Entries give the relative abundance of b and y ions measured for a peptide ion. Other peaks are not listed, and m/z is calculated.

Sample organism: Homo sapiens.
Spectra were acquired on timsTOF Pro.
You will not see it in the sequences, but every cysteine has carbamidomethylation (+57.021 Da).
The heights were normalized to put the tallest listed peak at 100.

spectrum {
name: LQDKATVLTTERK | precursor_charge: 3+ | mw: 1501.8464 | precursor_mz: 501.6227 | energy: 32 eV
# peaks
[432.257, 91] = y3
[533.304, 100] = y4
[556.309, 87] = b5
[634.352, 72] = y5
[657.357, 70] = b6
[747.436, 72] = y6
[756.425, 91] = b7
[846.504, 44] = y7
[947.552, 32] = y8
}

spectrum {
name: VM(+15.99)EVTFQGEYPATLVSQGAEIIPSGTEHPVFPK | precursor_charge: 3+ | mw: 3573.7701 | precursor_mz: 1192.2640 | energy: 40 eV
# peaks
[475.222, 78] = b4
[775.914, 41] = y14++
[851.397, 100] = b7
[947.489, 66] = y18++
[1195.611, 59] = y11
[1681.814, 64] = b15
}

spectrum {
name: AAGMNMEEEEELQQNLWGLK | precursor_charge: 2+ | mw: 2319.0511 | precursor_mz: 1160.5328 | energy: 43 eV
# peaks
[317.218, 79] = y3
[503.298, 58] = y4
[576.227, 82] = b6
[616.382, 100] = y5
[705.269, 61] = b7
[730.425, 42] = y6
[1099.626, 53] = y9
[1228.668, 54] = y10
[1334.524, 23] = b12
[1486.754, 52] = y12
}

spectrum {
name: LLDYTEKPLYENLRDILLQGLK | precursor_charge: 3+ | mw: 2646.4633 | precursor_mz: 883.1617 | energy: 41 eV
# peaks
[317.218, 40] = y3
[342.202, 51] = b3
[445.277, 62] = y4
[505.266, 41] = b4
[706.417, 52] = y12++
[735.356, 49] = b6
[844.491, 67] = y14++
[874.965, 100] = b14++
[893.017, 62] = y15++
[899.556, 28] = y8
[932.478, 8] = b15++
[957.065, 74] = y16++
[989.020, 29] = b16++
[1021.586, 91] = y17++
[1072.110, 38] = y18++
[1102.104, 44] = b18++
[1166.133, 59] = b19++
[1194.644, 39] = b20++
[1211.155, 36] = y20++
[1251.186, 89] = b21++
}

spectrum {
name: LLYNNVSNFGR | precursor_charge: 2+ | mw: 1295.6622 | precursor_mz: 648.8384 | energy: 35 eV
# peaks
[232.140, 51] = y2
[493.252, 30] = y4
[504.282, 20] = b4
[580.284, 52] = y5
[618.325, 26] = b5
[679.352, 34] = y6
[717.393, 47] = b6
[793.395, 41] = y7
[907.438, 100] = y8
[1070.501, 59] = y9
}

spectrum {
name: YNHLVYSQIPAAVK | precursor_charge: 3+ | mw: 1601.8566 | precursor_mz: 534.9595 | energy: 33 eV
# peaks
[415.172, 100] = b3
[485.308, 89] = y5
[528.257, 32] = b4
[598.392, 42] = y6
[627.325, 39] = b5
}

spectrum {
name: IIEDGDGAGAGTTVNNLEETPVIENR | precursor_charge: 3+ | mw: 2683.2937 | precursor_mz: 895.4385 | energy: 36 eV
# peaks
[414.732, 97] = y7++
[418.204, 53] = y3
[531.289, 38] = y4
[543.775, 100] = y9++
[600.317, 42] = y10++
[630.357, 34] = y5
[643.293, 64] = b6
[700.315, 44] = b7
[714.360, 57] = y12++
[727.410, 45] = y6
[771.352, 36] = b8
[828.373, 13] = b9
[828.457, 60] = y7
[893.453, 50] = y16++
[899.411, 36] = b10
[957.482, 39] = y18++
[957.500, 36] = y8
[1057.480, 58] = b12
[1086.543, 65] = y9
[1158.527, 33] = b13
[1199.627, 52] = y10
[1257.596, 57] = b14
}

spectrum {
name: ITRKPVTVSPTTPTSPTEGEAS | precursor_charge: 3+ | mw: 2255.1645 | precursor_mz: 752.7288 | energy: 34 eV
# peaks
[540.332, 61] = b10++
[641.380, 100] = b12++
[690.294, 44] = y7
[740.430, 58] = b14++
[777.326, 33] = y8
[783.946, 75] = b15++
[975.427, 32] = y10
[1378.805, 64] = b13
}

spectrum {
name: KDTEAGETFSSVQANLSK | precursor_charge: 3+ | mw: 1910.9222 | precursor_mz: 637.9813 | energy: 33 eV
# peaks
[461.272, 33] = y4
[474.219, 49] = b4
[490.222, 55] = b9++
[533.738, 27] = b10++
[602.278, 25] = b6
[660.367, 29] = y6
[731.321, 16] = b7
[759.436, 100] = y7
[832.368, 38] = b8
[846.468, 78] = y8
[933.500, 18] = y9
[979.437, 47] = b9
[1066.469, 28] = b10
[1080.568, 29] = y10
[1181.616, 35] = y11
[1380.628, 23] = b13
}

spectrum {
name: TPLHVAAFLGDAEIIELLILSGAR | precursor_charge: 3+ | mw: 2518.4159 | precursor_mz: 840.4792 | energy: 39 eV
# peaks
[390.210, 34] = y4
[503.294, 73] = y5
[504.287, 48] = b10++
[597.319, 100] = b12++
[616.378, 25] = y6
[661.841, 73] = b13++
[718.383, 60] = b14++
[729.462, 48] = y7
[839.446, 37] = b16++
[841.988, 99] = y16++
[1036.094, 36] = y20++
[1084.672, 16] = y10
[1137.641, 19] = b22++
[1322.674, 62] = b13
}

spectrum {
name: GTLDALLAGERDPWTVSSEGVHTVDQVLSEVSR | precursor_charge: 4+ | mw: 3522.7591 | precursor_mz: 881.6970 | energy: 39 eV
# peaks
[387.187, 68] = b4
[458.225, 38] = b5
[571.309, 26] = b6
[577.294, 95] = y5
[684.393, 47] = b7
[685.357, 68] = y12++
[690.378, 66] = y6
[734.891, 77] = y13++
[755.430, 55] = b8
[763.402, 70] = y14++
[789.446, 77] = y7
[827.923, 32] = y15++
[871.439, 100] = y16++
[914.955, 76] = y17++
[917.505, 60] = y8
[1015.013, 38] = y19++
[1032.532, 91] = y9
[1108.053, 79] = y20++
[1212.622, 34] = b12
[1304.138, 44] = b25++
[1468.775, 32] = y13
}

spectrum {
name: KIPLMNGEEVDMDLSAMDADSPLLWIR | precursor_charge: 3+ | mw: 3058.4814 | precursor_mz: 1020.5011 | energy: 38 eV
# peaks
[474.282, 77] = y3
[694.356, 87] = y12++
[797.503, 38] = y6
[884.535, 62] = y7
[937.938, 86] = b17++
[995.452, 100] = b18++
[1185.626, 46] = y10
[1316.667, 49] = y11
[1443.192, 79] = b26++
}

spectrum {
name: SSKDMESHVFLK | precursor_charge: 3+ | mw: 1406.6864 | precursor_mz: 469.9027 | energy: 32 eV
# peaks
[407.265, 73] = y3
[418.193, 69] = b4
[451.687, 100] = b8++
[506.334, 31] = y4
[643.393, 48] = y5
[730.425, 50] = y6
[765.308, 48] = b7
[1001.436, 35] = b9
}

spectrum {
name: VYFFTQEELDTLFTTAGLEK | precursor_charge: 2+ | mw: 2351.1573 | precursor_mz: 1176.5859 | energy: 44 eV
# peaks
[276.155, 100] = y2
[389.239, 8] = y3
[410.207, 95] = b3
[446.261, 61] = y4
[517.298, 68] = y5
[618.346, 44] = y6
[658.324, 61] = b5
[719.393, 8] = y7
[786.382, 74] = b6
[866.462, 63] = y8
[915.425, 55] = b7
[1044.467, 45] = b8
[1080.594, 52] = y10
[1157.551, 41] = b9
[1195.620, 70] = y11
[1272.578, 18] = b10
[1373.626, 65] = b11
[1437.747, 64] = y13
[1694.848, 8] = y15
}